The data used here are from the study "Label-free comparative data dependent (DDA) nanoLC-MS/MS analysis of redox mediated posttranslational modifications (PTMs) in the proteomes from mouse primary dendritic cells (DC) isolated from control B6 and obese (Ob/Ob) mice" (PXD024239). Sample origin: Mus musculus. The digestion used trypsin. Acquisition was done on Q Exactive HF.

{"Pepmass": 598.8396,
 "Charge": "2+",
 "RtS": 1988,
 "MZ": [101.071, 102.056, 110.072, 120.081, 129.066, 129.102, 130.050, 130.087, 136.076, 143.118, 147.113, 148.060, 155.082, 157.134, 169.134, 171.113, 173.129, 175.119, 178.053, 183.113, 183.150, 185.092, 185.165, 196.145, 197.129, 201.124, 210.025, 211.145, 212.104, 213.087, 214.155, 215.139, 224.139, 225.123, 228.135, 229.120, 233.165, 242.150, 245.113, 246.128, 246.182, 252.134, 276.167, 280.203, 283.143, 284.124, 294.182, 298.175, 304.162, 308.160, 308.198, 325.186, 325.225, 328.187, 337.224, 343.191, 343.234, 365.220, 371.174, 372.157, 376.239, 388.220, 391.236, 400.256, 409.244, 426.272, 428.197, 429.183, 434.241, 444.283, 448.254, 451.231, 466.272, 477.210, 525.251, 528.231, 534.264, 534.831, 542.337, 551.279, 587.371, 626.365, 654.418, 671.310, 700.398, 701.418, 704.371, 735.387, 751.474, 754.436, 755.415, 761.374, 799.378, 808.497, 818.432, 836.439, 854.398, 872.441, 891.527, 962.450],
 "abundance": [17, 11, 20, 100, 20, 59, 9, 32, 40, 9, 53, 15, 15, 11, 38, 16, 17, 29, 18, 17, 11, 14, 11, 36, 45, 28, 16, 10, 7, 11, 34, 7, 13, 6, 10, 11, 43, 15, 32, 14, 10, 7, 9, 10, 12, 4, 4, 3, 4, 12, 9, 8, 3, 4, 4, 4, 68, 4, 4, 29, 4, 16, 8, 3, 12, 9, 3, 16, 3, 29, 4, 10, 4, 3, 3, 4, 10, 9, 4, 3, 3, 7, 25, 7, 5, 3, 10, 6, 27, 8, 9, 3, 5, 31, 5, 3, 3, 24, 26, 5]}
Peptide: QIM(ox)GPPITPVK
Certainty: near certain, 99%
PTMs: oxidation on M3 | Elemental formula: C54H93N13O15S | Theoretical neutral mass: 1195.6635 Da | Precursor mass error: +1.0 ppm | Matched intensity: 38% | Cleavages seen: 8 of 10 | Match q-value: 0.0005 | Protein's organism: Mus musculus | Measured neutral mass: 1195.665 Da | Specificity: one end was not made by the enzyme
Peaks accounted for:
y1	147.113
y2	246.182
y3	343.234
y4	444.283
y6	654.418
y7	751.474
y7²⁺	376.239
y8	808.497
b2	242.150
y1-H2O	129.102
y1-NH3	130.087
y3-H2O	325.225
y4-H2O	426.272
y9-CH4SO	891.527
b2-H2O	224.139
b2-NH3	225.123
b3-CH4SO	325.186
b3-H2O	371.174
b3-NH3	372.157
b4-H2O	428.197
b4-NH3	429.183
b5-H2O	525.251
b7-H2O	735.387
b8-H2O	836.439
a1	101.071
a2	214.155
int(GPP)	252.134
int(TPV)	298.175
int(PPI)	308.198
int(GPPI)	365.220
int(PPIT)	409.244